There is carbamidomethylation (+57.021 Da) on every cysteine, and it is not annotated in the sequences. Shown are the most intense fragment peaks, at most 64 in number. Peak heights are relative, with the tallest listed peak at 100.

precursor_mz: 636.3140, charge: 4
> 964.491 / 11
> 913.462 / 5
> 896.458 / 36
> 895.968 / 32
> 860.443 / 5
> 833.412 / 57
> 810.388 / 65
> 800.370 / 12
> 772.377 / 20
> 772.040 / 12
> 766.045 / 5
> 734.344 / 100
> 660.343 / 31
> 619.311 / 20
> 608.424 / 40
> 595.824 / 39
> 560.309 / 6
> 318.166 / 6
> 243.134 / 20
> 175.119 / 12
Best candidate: IDEEQHAESALEAGGYRFPAPVR (90%)
Mods: none | Mass error: +0.8 ppm | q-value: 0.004 | Protein match: 3-demethoxyubiquinol 3-hydroxylase (coq7, Q88QR1) | Protein positions: 176-198 | Species: Pseudomonas putida | Measured neutral mass: 2541.227 Da | Order not fixed by the main ion series: E3-Q5, E8-L11, G14-V22
Peaks accounted for:
- y1, 175.119
- y10 2+, 560.309
- y11 2+, 595.824
- y12 2+, 660.343
- y16 2+, 860.443
- y17 2+, 895.968
- y18 2+, 964.491
- y21 3+, 772.040
- y22 3+, 810.388
- y21 3+ iso1, 772.377

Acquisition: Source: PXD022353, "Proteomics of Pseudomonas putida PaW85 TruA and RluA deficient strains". The sample was obtained from Pseudomonas putida KT2440. The sample: strain: PaW85 (KT2440 isogenic); material: whole cells; genotype: truA deletion; medium: M9 glucose + casamino acids; time: mid-log phase. The digestion used trypsin. The mass spectrometer was LTQ Orbitrap XL.